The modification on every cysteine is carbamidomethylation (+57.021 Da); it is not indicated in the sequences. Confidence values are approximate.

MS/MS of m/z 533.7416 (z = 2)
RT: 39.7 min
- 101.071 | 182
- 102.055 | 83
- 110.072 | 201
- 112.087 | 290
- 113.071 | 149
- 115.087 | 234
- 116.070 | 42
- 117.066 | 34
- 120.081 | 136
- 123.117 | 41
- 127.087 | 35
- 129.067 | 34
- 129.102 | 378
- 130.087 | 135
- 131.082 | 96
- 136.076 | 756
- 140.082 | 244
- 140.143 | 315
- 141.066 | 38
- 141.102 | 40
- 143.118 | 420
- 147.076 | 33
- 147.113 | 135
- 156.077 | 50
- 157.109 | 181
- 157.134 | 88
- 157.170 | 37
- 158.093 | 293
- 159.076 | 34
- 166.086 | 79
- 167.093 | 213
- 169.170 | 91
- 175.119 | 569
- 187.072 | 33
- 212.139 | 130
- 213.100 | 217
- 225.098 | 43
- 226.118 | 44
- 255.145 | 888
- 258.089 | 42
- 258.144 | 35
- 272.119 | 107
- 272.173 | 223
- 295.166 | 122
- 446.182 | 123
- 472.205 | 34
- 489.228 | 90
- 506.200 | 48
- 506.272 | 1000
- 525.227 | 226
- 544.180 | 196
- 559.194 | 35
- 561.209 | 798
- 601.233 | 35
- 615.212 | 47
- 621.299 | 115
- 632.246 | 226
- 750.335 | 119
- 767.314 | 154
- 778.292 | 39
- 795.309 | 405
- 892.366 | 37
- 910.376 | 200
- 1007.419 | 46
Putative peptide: RCEDAYPR
Certainty: 99%
Chemical formula: C43H67N15O15S
Monoisotopic mass: 1065.4662 Da
Mass error: +2.3 ppm
Bond coverage: 7 of 7
Source protein: Kallikrein-5 (KLK5, Q9Y337)
Neutral mass: 1065.469 Da
Residues the ladder does not order: none
Explained peaks:
175.119,y1
272.173,y2
506.272,y4
621.299,y5
750.335,y6
910.376,y7
446.182,b3
561.209,b4
632.246,b5
795.309,b6
892.366,b7
157.109,y1-H2O
158.093,y1-NH3
255.145,y2-NH3
544.180,b4-NH3
767.314,a6
525.227,p-NH3 2+
159.076,int(DA-CO)
187.072,int(DA)
102.055,immonium E
112.087,immonium R-NH3
136.076,immonium Y

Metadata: Organism: Homo sapiens. Sample details: material: skin stratum corneum (tape strip); clinical group: normal skin. Proteolysis: trypsin. The instrument was Q Exactive, and the fragmentation method was HCD.